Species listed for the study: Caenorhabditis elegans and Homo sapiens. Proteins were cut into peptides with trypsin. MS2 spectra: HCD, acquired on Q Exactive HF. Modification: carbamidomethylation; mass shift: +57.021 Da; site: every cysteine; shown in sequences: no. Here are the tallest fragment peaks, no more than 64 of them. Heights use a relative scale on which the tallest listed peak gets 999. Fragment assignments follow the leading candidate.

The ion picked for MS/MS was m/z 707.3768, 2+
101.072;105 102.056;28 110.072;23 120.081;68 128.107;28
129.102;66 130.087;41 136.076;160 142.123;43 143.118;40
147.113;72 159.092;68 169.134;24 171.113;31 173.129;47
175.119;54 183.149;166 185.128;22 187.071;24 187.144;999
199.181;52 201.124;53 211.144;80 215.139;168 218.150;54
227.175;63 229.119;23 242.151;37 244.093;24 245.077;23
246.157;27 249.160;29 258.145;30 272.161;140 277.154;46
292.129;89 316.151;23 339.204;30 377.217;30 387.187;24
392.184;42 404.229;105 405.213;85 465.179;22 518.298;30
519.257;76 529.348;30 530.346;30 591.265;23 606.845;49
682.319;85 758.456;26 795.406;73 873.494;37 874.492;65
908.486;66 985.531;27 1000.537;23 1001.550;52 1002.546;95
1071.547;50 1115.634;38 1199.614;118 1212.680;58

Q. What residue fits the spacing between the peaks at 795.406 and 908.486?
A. The residue matching the gap of 113.080 is leucine or isoleucine (L/I), residue mass 113.084.

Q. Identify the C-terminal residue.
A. Lysine, symbol K.

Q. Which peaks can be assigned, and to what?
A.
- 129.102: y1-H2O
- 130.087: y1-NH3
- 136.076: Imm-Y
- 143.118: internal-IG-CO
- 147.113: y1
- 159.092: Imm-W
- 171.113: internal-IG
- 187.144: a2
- 199.181: internal-LL-CO
- 201.124: y2-NH3
- 215.139: b2
- 218.150: y2
- 227.175: internal-LL
- 242.151: internal-IGA
- 249.160: internal-YL-CO
- 272.161: b3
- 277.154: internal-YL
- 292.129: internal-GAY
- 392.184: internal-LYD
- 404.229: y3
- 405.213: internal-IGAY
- 465.179: internal-YDW
- 519.257: y4
- 682.319: y5
- 795.406: y6
- 908.486: y7
- 1071.547: y8
- 1199.614: y10

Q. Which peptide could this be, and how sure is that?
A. TIGAYLLYDWAK
Assignment confidence: 0.99

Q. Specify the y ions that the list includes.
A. y1, y2, y3, y4, y5, y6, y7, y8 and y10.

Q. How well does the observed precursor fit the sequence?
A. The error is +3.6 ppm, given a calculated m/z of 707.3743.

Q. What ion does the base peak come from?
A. What appears at m/z 187.144 is a2, namely the first 2 residues (TI), charge 1+, minus CO.

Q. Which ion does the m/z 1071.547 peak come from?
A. At m/z 1071.547: y8, corresponding to the last 8 residues (YLLYDWAK), charge 1+.